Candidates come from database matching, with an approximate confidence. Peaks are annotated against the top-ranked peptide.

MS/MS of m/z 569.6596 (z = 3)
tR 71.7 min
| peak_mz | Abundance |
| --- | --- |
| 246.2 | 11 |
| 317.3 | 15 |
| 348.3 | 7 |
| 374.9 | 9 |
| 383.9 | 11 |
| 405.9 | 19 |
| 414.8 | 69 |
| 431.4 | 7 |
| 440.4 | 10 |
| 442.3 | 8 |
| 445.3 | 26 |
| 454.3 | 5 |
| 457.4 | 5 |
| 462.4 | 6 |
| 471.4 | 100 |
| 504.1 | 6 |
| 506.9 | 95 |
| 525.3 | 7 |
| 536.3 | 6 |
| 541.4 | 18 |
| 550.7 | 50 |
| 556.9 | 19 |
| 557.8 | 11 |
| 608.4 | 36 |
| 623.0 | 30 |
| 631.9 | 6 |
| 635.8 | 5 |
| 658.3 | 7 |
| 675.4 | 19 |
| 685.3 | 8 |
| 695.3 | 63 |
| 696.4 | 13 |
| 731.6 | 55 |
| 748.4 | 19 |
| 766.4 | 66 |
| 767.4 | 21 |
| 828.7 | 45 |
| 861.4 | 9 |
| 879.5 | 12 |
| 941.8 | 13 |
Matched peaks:
  246.2 y2 +AR
  317.3 y3 +A
  445.3 y4 +Q
  608.4 y5 +Y
  695.3 y6 +S
  348.3 y6++
  766.4 y7 +A
  383.9 y7++
  879.5 y8 +L
  440.4 y8++
  525.3 y9++ +K(+42.01)
  442.3 b2 +(+229.16)-LV
  658.3 b4 +SE
  828.7 b5 +K(+42.01)
  414.8 b5++
  941.8 b6 +L
  471.4 b6++
  506.9 b7++ +A
  550.7 b8++ +S
  631.9 b9++ +Y
  731.6 b11++ +QA
  374.9 y7-H2O++
  431.4 y8-H2O++
  462.4 b6-H2O++
  541.4 b8-H2O++
  623.0 b9-H2O++
  696.4 y6 isotope
  767.4 y7 isotope
Peptide: (+229.16)-LVSEK(+42.01)LASYQAAR (99%)
Mods: a TMT 6/10/11-plex tag on the N-terminus and acetylation on K5 | Molecular formula: C73[13C]4H128N19[15N]O23 | Theoretical neutral mass: 1705.9566 Da | Precursor error: +0.2 ppm | Explained intensity: 86% | Bond coverage: 9 of 12 | From protein: Myc proto-oncogene protein (MYC, P01106) | Position in protein: 159-171 | Species: Homo sapiens

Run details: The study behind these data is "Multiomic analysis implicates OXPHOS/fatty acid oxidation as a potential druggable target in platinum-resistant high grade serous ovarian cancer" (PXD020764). Sample species: Homo sapiens. Sample conditions: material: cells; health: high grade serous ovarian cancer; extract: acetyl-lysine peptide enrichment (acetylome); multiplexed conditions: cell line pairs (platinum-sensitive and resistant), carboplatin 8 h, 24 h or vehicle, plus bridge channel. The proteins had been digested by trypsin. How were the spectra acquired? On Orbitrap Fusion, using CID. MS2 resolution: low (0.5 m/z tolerance).